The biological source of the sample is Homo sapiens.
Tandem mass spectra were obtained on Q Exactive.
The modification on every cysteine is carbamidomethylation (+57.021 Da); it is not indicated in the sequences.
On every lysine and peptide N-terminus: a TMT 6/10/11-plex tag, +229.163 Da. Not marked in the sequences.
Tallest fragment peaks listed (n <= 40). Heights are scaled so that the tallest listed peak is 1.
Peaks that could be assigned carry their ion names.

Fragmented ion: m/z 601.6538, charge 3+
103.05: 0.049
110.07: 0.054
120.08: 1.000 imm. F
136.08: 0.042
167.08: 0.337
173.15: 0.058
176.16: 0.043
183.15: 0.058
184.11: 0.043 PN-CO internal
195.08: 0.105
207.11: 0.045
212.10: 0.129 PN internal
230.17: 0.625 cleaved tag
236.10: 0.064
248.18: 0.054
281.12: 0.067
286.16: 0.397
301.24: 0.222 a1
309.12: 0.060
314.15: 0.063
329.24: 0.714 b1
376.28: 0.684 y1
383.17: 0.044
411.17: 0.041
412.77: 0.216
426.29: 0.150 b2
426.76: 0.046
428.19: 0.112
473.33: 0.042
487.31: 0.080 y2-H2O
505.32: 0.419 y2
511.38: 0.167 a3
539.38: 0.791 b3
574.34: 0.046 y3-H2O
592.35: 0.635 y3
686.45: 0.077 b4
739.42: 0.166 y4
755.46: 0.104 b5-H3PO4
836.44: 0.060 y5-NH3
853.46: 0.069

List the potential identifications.
1) VPLFS[Phospho]PNFSEK, probability 99%

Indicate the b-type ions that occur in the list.
b1, b2, b3 and b4.